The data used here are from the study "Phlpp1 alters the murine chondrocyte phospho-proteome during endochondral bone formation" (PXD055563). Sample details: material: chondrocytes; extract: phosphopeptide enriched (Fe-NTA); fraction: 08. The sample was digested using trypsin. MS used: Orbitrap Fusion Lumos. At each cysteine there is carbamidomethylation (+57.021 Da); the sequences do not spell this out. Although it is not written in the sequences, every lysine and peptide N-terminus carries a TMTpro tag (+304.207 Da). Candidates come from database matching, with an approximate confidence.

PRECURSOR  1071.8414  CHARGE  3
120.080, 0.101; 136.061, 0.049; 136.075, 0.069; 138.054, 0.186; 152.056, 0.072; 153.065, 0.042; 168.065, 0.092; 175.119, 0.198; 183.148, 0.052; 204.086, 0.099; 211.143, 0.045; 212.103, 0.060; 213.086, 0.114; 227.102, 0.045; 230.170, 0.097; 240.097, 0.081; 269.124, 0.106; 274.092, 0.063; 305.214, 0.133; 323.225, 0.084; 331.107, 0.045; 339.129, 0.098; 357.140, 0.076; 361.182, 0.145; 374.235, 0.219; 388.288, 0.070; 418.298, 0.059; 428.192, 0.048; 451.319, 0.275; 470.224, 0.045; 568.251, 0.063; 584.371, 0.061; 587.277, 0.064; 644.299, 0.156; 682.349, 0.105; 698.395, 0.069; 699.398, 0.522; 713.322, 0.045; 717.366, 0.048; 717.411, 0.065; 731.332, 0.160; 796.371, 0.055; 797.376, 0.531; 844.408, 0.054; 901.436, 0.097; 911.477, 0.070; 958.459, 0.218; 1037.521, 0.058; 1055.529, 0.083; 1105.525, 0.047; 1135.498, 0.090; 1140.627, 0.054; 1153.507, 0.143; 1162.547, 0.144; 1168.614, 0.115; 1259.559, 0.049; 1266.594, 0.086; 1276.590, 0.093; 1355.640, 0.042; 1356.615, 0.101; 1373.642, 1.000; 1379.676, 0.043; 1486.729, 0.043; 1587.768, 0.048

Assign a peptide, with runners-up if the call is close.
S[+79.9663]PLDPDSGLLSCTLPNGFGGLSGPEGER, 99%

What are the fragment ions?
120.080 = imm. F | 175.119 = y1 | 183.148 = internal-PL-CO | 211.143 = internal-PL | 212.103 = internal-PN | 213.086 = internal-DP | 227.102 = internal-PE | 269.124 = internal-PNG | 305.214 = cleaved tag | 357.140 = internal-PDSG | 361.182 = y3 | 470.224 = internal-PDSGL | 584.371 = b3-H3PO4 | 587.277 = y5 | 644.299 = y6 | 682.349 = b3 | 699.398 = b4-H3PO4 | 713.322 = y7-H2O | 731.332 = y7 | 797.376 = b4 | 844.408 = y8 | 901.436 = y9 | 911.477 = b6-H3PO4 | 958.459 = y10 | 1055.529 = b8-H3PO4 | 1105.525 = y11 | 1135.498 = b8-H2O | 1153.507 = b8 | 1162.547 = y12 | 1168.614 = b9-H3PO4 | 1259.559 = y13-NH3 | 1266.594 = b9 | 1276.590 = y13 | 1355.640 = y14-H2O | 1356.615 = y14-NH3 | 1373.642 = y14 | 1379.676 = b10 | 1486.729 = y15 | 1587.768 = y16

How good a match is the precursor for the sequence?
Using the theoretical m/z of 1071.8413, one obtains an error of +0.1 ppm.

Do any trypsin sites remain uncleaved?
Missed sites: 0.

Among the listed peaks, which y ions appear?
y1, y3, y5, y6, y7, y8, y9, y10, y11, y12, y13, y14, y15 and y16.

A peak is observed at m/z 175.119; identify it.
m/z 175.119, ion y1, the last residue (R), charge 1+.